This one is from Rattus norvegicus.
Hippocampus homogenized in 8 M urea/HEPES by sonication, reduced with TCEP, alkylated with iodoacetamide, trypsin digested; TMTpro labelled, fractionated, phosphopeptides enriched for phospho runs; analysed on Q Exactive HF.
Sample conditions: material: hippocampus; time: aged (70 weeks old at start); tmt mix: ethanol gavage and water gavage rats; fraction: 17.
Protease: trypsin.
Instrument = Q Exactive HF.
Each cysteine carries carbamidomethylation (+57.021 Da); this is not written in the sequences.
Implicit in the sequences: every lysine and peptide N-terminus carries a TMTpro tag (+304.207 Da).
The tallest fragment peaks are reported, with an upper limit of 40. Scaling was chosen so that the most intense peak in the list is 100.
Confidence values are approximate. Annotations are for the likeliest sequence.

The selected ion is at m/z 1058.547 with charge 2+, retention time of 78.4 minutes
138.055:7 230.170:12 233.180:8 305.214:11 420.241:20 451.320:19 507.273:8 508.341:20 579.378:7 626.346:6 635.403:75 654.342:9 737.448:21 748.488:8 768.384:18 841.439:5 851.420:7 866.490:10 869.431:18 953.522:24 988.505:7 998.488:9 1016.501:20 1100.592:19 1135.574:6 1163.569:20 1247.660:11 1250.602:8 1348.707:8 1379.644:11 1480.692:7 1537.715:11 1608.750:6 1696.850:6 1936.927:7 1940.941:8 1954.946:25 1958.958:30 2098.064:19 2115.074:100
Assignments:
451.320,y1
508.341,y2
579.378,y3
737.448,y5
866.490,y6
953.522,y7
1100.592,y8
1247.660,y9
1348.707,y10
1696.850,y13
420.241,b1
507.273,b2
654.342,b3
768.384,b4
869.431,b5
1016.501,b6
1163.569,b7
1250.602,b8
1379.644,b9
1480.692,b10
1537.715,b11
1608.750,b12
851.420,b5-18
998.488,b6-18
626.346,a3
841.439,a5
988.505,a6
1135.574,a7
305.214,tag ion
First choice: DSFNTFFSETGAGK (99%)
Molecular formula: C83[13C]14H144N18[15N]4O30
Intensity explained: 54%
Bonds covered: 13 of 13
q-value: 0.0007
Neutral mass: 2115.079 Da
Specificity: one end was not made by the enzyme